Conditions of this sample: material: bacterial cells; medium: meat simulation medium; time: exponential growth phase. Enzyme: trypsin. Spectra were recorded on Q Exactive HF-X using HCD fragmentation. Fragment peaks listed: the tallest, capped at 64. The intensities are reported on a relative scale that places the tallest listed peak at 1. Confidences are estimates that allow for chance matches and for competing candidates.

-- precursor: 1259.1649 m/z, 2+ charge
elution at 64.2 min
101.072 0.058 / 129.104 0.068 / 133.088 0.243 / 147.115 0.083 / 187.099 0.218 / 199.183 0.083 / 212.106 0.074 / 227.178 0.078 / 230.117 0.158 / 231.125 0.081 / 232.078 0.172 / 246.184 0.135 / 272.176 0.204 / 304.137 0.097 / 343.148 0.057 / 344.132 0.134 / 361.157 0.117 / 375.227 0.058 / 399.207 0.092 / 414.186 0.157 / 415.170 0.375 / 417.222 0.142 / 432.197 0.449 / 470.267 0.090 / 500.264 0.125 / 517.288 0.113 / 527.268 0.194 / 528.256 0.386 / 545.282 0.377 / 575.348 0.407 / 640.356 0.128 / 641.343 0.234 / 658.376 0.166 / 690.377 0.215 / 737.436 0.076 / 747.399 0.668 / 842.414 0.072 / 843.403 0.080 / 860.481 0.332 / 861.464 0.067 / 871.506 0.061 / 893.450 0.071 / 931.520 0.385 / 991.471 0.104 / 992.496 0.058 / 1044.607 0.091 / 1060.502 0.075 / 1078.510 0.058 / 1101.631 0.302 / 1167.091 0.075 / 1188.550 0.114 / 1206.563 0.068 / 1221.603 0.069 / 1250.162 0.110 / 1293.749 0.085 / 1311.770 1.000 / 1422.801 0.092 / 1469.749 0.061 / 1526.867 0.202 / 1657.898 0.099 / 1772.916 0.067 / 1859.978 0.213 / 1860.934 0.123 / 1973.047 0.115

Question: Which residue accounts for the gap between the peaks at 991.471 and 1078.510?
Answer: With a residue mass of 87.032, serine (S) matches the gap of 87.039.

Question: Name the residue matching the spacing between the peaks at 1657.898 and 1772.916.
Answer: Peak-to-peak difference 115.018; matches aspartate (D), residue mass 115.027.

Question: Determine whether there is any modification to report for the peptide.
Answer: Yes, it has deamidation on N19.

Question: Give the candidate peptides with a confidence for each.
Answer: QTMAIISDMSQPLGLAIGN[Deamidated]SLEVK
Certainty: very strong

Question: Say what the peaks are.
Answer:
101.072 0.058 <a1+> / 129.104 0.068 <y1-H2O+> / 133.088 0.243 <?> / 147.115 0.083 <y1+> / 187.099 0.218 <?> / 199.183 0.083 <internal II-CO> / 212.106 0.074 <b2-H2O+> / 227.178 0.078 <internal II> / 230.117 0.158 <b2+> / 231.125 0.081 <?> / 232.078 0.172 <?> / 246.184 0.135 <y2+> / 272.176 0.204 <?> / 304.137 0.097 <internal TMA> / 343.148 0.057 <b3-H2O+> / 344.132 0.134 <b3-NH3+> / 361.157 0.117 <b3+> / 375.227 0.058 <y3+> / 399.207 0.092 <?> / 414.186 0.157 <b4-H2O+> / 415.170 0.375 <b4-NH3+> / 417.222 0.142 <internal TMAI> / 432.197 0.449 <b4+> / 470.267 0.090 <?> / 500.264 0.125 <?> / 517.288 0.113 <a5+> / 527.268 0.194 <b5-H2O+> / 528.256 0.386 <b5-NH3+> / 545.282 0.377 <b5+> / 575.348 0.407 <y5+> / 640.356 0.128 <b6-H2O+> / 641.343 0.234 <b6-NH3+> / 658.376 0.166 <b6+> / 690.377 0.215 <y6+> / 737.436 0.076 <?> / 747.399 0.668 <y7+> / 842.414 0.072 <b8-H2O+> / 843.403 0.080 <b8-NH3+> / 860.481 0.332 <y8+> / 861.464 0.067 <?> / 871.506 0.061 <?> / 893.450 0.071 <?> / 931.520 0.385 <y9+> / 991.471 0.104 <b9+> / 992.496 0.058 <?> / 1044.607 0.091 <y10+> / 1060.502 0.075 <b10-H2O+> / 1078.510 0.058 <b10+> / 1101.631 0.302 <y11+> / 1167.091 0.075 <?> / 1188.550 0.114 <b11-H2O+> / 1206.563 0.068 <b11+> / 1221.603 0.069 <?> / 1250.162 0.110 <precursor-H2O++> / 1293.749 0.085 <y13-H2O+> / 1311.770 1.000 <y13+> / 1422.801 0.092 <y14-NH3+> / 1469.749 0.061 <?> / 1526.867 0.202 <y15+> / 1657.898 0.099 <y16+> / 1772.916 0.067 <y17+> / 1859.978 0.213 <y18+> / 1860.934 0.123 <?> / 1973.047 0.115 <y19+>

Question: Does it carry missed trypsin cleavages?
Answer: None were missed.

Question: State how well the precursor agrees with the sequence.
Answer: Theory gives m/z 1259.1506; the error is then +11.4 ppm.

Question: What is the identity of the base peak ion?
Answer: m/z 1311.770 is due to y13+, that is, the last 13 residues (PLGLAIGNSLEVK), charge 1+.

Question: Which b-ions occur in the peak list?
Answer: b2, b3, b4, b5, b6, b9, b10 and b11.